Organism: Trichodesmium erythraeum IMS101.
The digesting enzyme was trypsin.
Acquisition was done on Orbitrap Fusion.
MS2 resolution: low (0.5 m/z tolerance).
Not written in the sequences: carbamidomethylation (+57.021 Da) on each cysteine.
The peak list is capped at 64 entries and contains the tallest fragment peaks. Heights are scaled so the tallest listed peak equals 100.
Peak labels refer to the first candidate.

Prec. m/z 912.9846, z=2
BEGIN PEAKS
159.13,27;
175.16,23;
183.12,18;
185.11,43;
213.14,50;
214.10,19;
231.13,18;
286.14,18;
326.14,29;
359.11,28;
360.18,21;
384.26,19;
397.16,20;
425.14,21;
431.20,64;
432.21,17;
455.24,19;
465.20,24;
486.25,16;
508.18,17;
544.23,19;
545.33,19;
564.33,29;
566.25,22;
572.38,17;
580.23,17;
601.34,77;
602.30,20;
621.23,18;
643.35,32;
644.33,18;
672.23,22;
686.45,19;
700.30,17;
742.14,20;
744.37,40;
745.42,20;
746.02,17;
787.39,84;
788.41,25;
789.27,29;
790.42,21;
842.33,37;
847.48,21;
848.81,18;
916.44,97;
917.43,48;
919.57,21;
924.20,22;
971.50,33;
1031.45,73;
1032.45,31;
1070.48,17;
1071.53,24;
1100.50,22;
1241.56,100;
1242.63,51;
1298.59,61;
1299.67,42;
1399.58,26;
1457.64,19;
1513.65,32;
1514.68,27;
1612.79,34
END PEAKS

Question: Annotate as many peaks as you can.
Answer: 159.13: imm(W) | 175.16: y1 | 185.11: a2 | 213.14: b2 | 286.14: y2-NH3 | 360.18: y3 | 431.20: y4 | 432.21: y4 13C | 544.23: y5 | 566.25: b7-H2O | 601.34: y6 | 602.30: y6 13C | 621.23: y11++ | 700.30: y13++ | 787.39: y7 | 788.41: y7 13C | 847.48: y17-H2O++ | 916.44: y8 | 917.43: y8 13C | 1031.45: y9 | 1032.45: y9 13C | 1241.56: y11 | 1242.63: y11 13C | 1298.59: y12 | 1299.67: y12 13C | 1399.58: y13 | 1513.65: y15 | 1514.68: y15 13C | 1612.79: y16

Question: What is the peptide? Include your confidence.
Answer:
  LVVGGTGPLDEWGIAGQR (prob. 99%)

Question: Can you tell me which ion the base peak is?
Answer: The annotation at m/z 1241.56 is y11, which stands for the last 11 residues (PLDEWGIAGQR), charge 1+.